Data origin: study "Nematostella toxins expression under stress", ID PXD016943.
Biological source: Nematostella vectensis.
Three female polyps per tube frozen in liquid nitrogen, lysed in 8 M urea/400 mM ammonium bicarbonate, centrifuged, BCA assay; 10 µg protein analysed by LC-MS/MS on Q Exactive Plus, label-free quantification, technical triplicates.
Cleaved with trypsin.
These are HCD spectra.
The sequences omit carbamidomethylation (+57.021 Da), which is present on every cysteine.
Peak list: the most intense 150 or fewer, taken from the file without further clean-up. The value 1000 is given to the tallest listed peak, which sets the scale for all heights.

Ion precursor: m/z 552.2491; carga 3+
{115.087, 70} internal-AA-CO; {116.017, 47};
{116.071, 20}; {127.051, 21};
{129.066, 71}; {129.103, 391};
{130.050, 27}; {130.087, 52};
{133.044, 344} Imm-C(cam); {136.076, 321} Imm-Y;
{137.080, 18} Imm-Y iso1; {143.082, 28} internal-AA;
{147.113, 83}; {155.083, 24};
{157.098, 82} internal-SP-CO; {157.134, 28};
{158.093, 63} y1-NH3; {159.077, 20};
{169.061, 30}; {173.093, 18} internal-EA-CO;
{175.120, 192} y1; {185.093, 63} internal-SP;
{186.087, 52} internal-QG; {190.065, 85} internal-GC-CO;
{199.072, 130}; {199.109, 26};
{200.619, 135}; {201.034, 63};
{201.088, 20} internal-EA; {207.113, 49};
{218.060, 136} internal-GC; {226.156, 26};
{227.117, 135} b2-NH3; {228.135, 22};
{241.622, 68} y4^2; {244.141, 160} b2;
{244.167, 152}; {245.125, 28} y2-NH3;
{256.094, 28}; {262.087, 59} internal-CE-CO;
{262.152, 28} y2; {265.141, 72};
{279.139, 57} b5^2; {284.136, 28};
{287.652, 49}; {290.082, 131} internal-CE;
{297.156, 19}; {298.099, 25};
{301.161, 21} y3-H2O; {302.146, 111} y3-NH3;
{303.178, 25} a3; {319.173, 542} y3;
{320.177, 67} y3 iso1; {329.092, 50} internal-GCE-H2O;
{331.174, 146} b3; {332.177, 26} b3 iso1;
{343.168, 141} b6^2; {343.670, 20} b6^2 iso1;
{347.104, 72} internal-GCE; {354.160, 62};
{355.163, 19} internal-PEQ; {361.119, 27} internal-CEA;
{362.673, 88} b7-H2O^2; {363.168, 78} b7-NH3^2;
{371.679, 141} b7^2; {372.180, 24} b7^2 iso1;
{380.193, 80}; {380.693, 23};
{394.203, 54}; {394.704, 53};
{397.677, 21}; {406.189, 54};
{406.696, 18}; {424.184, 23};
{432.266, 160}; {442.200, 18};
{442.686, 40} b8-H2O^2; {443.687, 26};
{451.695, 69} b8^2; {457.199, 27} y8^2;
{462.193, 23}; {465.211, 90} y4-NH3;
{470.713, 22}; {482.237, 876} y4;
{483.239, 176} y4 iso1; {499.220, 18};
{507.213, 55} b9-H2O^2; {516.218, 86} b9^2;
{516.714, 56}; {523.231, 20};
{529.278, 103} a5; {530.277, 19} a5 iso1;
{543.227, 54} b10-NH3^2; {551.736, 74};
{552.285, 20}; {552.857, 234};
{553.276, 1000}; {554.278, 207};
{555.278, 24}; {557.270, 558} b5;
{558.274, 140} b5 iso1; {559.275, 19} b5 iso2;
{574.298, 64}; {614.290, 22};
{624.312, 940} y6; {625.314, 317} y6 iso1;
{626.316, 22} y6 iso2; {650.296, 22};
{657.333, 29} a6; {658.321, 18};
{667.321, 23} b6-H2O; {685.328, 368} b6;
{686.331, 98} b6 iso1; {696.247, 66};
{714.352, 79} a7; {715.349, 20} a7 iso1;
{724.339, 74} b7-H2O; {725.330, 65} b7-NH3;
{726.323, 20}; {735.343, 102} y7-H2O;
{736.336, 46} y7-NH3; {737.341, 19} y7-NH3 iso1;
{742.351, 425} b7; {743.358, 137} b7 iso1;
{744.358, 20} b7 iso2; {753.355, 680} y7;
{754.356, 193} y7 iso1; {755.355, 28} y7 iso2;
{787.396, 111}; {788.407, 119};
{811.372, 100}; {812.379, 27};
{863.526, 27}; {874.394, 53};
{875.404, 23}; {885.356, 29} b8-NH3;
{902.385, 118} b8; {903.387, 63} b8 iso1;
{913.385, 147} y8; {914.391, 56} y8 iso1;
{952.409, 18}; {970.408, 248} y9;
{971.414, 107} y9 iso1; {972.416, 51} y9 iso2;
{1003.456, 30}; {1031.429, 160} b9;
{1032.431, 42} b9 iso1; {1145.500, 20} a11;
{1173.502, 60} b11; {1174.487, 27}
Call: SRSPEQGCEAAYGSR (prob. 99%)
PTMs: only the fixed ones; Error: +5.4 ppm; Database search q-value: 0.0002; Protein's organism: Nematostella vectensis; Precursor neutral mass: 1653.725 Da; Residues whose order the peaks leave open: S1-R2, P4-E5